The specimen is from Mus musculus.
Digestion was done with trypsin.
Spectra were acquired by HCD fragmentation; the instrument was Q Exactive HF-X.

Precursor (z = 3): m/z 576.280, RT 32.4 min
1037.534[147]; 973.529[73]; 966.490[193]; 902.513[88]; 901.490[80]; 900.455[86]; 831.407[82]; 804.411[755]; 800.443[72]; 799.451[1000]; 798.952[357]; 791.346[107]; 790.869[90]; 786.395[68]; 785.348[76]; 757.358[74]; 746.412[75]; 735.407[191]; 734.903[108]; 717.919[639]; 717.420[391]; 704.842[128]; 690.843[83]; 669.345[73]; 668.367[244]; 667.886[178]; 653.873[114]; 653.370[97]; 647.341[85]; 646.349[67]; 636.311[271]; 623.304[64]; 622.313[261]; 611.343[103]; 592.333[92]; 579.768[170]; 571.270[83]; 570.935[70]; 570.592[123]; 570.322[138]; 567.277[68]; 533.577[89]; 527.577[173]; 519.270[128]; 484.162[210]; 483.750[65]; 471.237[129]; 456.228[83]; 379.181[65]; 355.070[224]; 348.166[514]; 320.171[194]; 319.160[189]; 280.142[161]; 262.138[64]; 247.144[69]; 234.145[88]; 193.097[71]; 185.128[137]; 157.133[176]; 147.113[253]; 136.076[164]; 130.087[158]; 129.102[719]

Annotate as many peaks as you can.
147.11: y1 +K
262.14: y2 +D
319.16: y3 +G
456.23: y4 +H
757.36: y7 +MGI
379.18: y7²⁺
280.14: b4²⁺
579.77: b10²⁺
636.31: b11²⁺ +I
704.84: b12²⁺ +H
790.87: b14²⁺ +GD
129.10: y1-H2O
130.09: y1-NH3
785.35: b6-NH3

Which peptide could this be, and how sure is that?
MRRDGWPAMGIHGDK
Chance of being right: 99%

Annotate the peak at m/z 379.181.
The peak at m/z 379.181 comes from y7²⁺, that is, the last 7 residues (MGIHGDK), charge 2+.

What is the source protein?
Probable ATP-dependent RNA helicase DDX5 (Ddx5, Q61656), residues 361 to 375.

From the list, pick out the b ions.
b4, b10, b11, b12 and b14.